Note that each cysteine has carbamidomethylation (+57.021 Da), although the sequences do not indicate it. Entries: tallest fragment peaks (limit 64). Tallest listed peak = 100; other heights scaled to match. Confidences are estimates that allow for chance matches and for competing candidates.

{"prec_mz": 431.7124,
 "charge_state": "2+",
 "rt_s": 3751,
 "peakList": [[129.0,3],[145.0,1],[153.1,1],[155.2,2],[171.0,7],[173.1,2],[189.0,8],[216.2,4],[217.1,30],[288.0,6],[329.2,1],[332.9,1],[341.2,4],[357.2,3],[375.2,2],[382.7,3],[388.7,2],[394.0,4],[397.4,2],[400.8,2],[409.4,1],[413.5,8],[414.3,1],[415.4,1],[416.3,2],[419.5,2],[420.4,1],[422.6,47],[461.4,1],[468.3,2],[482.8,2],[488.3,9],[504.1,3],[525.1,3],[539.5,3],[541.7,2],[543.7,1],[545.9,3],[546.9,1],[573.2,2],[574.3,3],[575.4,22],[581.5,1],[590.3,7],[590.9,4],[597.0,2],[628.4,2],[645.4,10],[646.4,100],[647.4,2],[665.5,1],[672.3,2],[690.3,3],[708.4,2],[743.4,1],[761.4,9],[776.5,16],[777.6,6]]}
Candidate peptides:
* TDASFWK(+8), 99%
Mods: a heavy SILAC label on K7
Calculated mass: 861.4112 Da
Explained intensity: 64%
Cleavages seen: 5 of 6
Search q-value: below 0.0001
Residues whose order the peaks leave open: W6-K7
Fragment annotation: y5 (646.4); precursor-H2O^2+ (422.6); b2 (217.1); y4 (575.4); y3 (488.3); y6 (761.4); a2 (189.0); y2 (341.2); b4-H2O (357.2); b6-H2O (690.3); b4 (375.2); y5-H2O (628.4); y5 iso1 (647.4)

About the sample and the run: Taxon: Staphylococcus aureus subsp. aureus str. Newman. The proteins underwent trypsin digestion. How were the ions fragmented? By CID. Fragments were measured at unit resolution, so match them within 0.5 m/z.